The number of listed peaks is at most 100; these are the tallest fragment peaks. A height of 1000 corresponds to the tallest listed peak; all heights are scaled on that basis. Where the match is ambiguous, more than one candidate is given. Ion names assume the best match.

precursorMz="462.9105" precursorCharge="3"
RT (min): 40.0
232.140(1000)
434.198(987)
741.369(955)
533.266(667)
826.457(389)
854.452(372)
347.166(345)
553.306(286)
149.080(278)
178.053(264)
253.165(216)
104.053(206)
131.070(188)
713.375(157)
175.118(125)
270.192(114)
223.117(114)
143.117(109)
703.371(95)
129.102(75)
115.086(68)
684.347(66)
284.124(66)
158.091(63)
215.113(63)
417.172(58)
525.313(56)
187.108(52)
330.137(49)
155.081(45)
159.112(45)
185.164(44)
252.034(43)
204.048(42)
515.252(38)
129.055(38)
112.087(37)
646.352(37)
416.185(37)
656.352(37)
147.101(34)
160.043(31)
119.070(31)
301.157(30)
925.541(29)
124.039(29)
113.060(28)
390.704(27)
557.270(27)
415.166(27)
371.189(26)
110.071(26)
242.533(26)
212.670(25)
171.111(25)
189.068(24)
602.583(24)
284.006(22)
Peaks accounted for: Imm-M 104.053 | Imm-R-NH3 112.087 | internal GI-CO 143.117 | internal PG 155.081 | y1-NH3 158.091 | internal VS-CO 159.112 | internal GI 171.111 | y1 175.118 | internal VS 187.108 | internal MG 189.068 | y2-NH3 215.113 | y2 232.140 | b2-NH3 253.165 | b2 270.192 | internal PGE 284.124 | y3-NH3 330.137 | y3 347.166 | b7(2+) 371.189 | internal PGEM 415.166 | y4-H2O 416.185 | y4-NH3 417.172 | y4 434.198 | y5-H2O 515.252 | a5 525.313 | y5 533.266 | b5 553.306 | y6 646.352 | a6 656.352 | b6 684.347 | y7 703.371 | a7 713.375 | b7 741.369 | a8 826.457 | b8 854.452
Match: LRPGEMGIVSN[Deamidated]GR (prob. 0.99)
Elemental formula: C57H99N19O19S
Mass error: +0.8 ppm
Intensity explained: 82%
Protein match: UDP-glucose:glycoprotein glucosyltransferase 2 (UGGT2, Q9NYU1)
Protein positions: 866-878
Observed mass: 1385.710 Da
Order not shown by the fragments: L1-R2, P3-E5

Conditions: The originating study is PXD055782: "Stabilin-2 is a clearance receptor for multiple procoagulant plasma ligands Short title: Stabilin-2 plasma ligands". The sample originates from Homo sapiens. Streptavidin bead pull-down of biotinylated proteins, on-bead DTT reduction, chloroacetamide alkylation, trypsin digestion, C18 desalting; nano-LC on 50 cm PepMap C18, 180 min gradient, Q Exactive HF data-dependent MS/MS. Proteolysis: trypsin. MS2 fragmentation method: HCD.